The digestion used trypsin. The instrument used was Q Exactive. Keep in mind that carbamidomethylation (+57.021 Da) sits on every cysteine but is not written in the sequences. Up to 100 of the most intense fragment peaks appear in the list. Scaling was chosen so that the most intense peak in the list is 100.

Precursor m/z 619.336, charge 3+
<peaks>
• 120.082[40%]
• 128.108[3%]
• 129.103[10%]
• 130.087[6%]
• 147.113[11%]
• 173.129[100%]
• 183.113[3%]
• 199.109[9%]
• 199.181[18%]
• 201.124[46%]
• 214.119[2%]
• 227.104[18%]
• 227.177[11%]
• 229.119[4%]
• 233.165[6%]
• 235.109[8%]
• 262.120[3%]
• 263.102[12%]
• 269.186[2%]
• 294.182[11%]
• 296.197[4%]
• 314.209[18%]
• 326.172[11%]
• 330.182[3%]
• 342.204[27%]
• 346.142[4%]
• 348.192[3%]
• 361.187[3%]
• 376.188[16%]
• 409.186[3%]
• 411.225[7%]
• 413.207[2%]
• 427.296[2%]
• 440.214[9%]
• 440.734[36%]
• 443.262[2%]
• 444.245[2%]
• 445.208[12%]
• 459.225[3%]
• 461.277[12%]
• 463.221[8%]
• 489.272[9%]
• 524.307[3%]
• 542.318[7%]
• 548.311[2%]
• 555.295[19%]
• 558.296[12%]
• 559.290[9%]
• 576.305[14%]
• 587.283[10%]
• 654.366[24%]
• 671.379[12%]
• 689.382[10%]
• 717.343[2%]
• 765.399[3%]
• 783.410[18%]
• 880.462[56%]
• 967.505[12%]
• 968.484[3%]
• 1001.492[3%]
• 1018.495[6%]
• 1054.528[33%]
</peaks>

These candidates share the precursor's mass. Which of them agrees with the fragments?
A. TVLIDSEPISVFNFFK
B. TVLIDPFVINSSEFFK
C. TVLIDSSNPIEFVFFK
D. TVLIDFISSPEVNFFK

D, which is TVLIDFISSPEVNFFK. The number of matched b and y ions is 7 for A, 6 for B, 6 for C and 14 for D.

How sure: almost certain
Peak annotations: 120.082 [immonium F], 129.103 [y1-H2O], 130.087 [y1-NH3], 147.113 [y1], 173.129 [a2], 183.113 [b2-H2O], 199.109 [int PE-CO], 199.181 [int LI-CO], 201.124 [b2], 214.119 [int VN], 227.104 [int PE], 227.177 [int LI], 229.119 [int ID], 235.109 [int DF-CO], 262.120 [int NF], 263.102 [int DF], 294.182 [y2], 296.197 [b3-H2O], 314.209 [b3], 326.172 [int PEV], 330.182 [int FIS-H2O], 342.204 [int LID], 348.192 [int FIS], 361.187 [int VNF], 376.188 [int IDF], 409.186 [int NFF], 413.207 [int SPEV], 427.296 [b4], 440.214 [int PEVN], 440.734 [y7++], 463.221 [int DFIS], 489.272 [int LIDF], 524.307 [b5-H2O], 542.318 [b5], 555.295 [y4], 587.283 [int PEVNF], 654.366 [y5], 671.379 [b6-H2O], 689.382 [b6], 765.399 [y6-H2O], 783.410 [y6], 880.462 [y7], 967.505 [y8], 1054.528 [y9]